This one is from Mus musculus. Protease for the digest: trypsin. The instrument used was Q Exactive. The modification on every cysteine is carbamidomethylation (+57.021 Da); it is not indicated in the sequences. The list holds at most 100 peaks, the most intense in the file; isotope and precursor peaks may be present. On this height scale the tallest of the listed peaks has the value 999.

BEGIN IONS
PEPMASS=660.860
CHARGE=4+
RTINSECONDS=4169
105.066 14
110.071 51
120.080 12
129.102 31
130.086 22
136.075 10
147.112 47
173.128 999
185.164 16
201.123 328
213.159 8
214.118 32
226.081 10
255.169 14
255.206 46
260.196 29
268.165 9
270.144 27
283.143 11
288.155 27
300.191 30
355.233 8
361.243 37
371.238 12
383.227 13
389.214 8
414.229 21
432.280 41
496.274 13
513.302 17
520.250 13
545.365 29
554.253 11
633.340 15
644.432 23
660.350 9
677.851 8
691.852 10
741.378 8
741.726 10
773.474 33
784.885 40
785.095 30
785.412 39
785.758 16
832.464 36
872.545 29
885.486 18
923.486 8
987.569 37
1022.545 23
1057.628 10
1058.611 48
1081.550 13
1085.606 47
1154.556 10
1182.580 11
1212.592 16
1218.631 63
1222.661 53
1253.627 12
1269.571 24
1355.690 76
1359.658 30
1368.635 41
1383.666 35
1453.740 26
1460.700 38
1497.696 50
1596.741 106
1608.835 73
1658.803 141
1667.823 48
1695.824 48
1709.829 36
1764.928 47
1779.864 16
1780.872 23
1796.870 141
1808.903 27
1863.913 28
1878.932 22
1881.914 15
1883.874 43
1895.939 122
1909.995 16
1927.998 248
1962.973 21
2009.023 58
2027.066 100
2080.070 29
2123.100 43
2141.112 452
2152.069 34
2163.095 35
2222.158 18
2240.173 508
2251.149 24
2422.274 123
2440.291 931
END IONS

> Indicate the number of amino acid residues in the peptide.
Its length is 24 residues.

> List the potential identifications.
SISLVNVYRPGVHCADVEVIATLK
Conf.: secure

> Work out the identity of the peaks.
ion	m/z
imm H	110.071
y1-H2O	129.102
y1-NH3	130.086
imm Y	136.075
y1	147.112
a2	173.128
internal LV-CO	185.164
b2	201.123
internal LV	213.159
internal VN	214.118
y2	260.196
b3-H2O	270.144
b3	288.155
internal SLV	300.191
y3	361.243
b4-H2O	383.227
y4	432.280
y5	545.365
y6	644.432
y7	773.474
y21^3	785.095
y8	872.545
y9	987.569
y10	1058.611
y11	1218.631
y12	1355.690
y15	1608.835
y16	1764.928
y17-H2O	1909.995
y17	1927.998
y18	2027.066
y19-H2O	2123.100
y19	2141.112
y20-H2O	2222.158
y20	2240.173
y22-H2O	2422.274
y22	2440.291

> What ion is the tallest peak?
Ion a2 is the peak at m/z 173.128: the first 2 residues (SI), charge 1+, minus CO.

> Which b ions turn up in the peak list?
b2 and b3.

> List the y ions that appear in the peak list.
y1, y2, y3, y4, y5, y6, y7, y8, y9, y10, y11, y12, y15, y16, y17, y18, y19, y20, y21 and y22.